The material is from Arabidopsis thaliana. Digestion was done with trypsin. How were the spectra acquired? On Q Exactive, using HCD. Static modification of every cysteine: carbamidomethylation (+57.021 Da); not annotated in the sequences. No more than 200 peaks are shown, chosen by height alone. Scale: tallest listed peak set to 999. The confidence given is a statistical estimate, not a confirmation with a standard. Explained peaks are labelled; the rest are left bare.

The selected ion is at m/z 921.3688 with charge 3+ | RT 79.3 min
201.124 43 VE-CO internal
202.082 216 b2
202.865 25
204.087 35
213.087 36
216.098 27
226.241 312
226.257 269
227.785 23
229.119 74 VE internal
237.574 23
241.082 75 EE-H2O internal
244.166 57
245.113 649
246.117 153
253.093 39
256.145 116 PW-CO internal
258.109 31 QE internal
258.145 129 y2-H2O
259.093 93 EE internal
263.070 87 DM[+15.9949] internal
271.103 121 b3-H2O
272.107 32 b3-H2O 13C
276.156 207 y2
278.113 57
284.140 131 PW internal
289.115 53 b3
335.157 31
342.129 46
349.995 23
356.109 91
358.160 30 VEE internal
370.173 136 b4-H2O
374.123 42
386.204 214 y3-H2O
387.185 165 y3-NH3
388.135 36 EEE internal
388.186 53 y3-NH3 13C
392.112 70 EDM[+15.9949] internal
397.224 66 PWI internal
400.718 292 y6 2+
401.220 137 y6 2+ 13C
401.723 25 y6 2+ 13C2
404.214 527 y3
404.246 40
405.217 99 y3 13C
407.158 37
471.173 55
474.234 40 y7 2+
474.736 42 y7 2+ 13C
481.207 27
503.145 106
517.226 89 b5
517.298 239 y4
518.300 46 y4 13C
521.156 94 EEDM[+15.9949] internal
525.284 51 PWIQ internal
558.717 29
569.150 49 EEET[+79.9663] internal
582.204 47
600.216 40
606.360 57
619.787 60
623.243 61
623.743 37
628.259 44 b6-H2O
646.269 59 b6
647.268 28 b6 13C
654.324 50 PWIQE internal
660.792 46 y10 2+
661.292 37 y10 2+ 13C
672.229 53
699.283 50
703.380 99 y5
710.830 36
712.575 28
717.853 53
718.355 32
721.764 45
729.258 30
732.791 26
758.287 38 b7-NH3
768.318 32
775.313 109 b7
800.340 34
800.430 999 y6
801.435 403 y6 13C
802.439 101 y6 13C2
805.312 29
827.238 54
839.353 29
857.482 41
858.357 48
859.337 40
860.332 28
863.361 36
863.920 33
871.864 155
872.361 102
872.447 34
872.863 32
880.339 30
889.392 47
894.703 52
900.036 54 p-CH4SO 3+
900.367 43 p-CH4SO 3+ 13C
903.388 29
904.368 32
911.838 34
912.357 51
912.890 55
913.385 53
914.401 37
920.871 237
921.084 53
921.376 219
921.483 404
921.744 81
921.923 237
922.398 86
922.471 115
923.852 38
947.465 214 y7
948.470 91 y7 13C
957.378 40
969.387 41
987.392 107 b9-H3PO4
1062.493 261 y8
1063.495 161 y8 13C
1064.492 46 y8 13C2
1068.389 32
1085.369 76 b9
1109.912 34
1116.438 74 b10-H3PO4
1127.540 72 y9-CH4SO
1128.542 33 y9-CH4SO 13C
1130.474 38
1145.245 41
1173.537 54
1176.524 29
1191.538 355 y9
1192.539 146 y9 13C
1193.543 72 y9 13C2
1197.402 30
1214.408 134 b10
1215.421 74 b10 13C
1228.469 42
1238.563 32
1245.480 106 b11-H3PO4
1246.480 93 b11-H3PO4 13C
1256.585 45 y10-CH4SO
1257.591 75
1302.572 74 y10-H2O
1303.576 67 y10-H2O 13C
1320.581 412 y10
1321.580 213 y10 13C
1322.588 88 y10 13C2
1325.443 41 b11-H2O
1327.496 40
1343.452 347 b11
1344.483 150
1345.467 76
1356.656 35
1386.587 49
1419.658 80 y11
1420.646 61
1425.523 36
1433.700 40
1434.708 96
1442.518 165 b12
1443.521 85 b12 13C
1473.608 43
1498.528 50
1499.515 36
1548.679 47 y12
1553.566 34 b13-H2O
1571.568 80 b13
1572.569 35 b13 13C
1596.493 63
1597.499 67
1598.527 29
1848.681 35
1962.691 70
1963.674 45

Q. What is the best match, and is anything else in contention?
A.
* NSSVEEET[+79.9663]EEEVEEDM[+15.9949]PWIQEK (confidence 0.99)

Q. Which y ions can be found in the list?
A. y2, y3, y4, y5, y6, y7, y8, y9, y10, y11 and y12.

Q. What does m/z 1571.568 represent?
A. m/z: 1571.568 | Ion: b13 | Description: the first 13 residues (NSSVEEETEEEVE), charge 1+